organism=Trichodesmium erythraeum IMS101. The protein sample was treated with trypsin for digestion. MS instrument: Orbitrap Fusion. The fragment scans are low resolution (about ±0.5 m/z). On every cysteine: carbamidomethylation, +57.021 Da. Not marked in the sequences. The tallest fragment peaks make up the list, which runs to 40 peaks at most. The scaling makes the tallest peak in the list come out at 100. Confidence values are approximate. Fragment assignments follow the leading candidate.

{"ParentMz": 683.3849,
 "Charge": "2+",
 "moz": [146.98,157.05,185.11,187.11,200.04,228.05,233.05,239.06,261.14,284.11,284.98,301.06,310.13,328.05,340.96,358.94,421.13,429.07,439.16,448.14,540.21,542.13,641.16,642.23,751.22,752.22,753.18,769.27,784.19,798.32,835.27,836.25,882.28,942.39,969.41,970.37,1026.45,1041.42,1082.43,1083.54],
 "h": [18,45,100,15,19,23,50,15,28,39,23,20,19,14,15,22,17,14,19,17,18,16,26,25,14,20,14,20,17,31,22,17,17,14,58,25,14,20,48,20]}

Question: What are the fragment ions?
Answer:
* 146.98 = y1 +K
* 310.13 = y2 +Y
* 439.16 = y3 +E
* 540.21 = y4 +T
* 641.16 = y5 +T
* 769.27 = y6 +Q
* 882.28 = y7 +L
* 969.41 = y8 +S
* 1082.43 = y9 +I
* 185.11 = b2 +AL
* 284.11 = b3 +V
* 421.13 = y3-H2O
* 157.05 = a2
* 970.37 = y8 isotope
* 1083.54 = y9 isotope

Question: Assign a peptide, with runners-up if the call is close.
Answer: ALVISLQTTEYK
Est. probability: 0.99
Close rivals: nothing close

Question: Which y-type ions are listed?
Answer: y1, y2, y3, y4, y5, y6, y7, y8 and y9.

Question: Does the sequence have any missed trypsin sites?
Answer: Count: 0.

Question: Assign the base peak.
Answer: At m/z 185.11 the ion is b2, which denotes the first 2 residues (AL), charge 1+.

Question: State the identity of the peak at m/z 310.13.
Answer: The identity of the m/z 310.13 peak is y2: the last 2 residues (YK), charge 1+.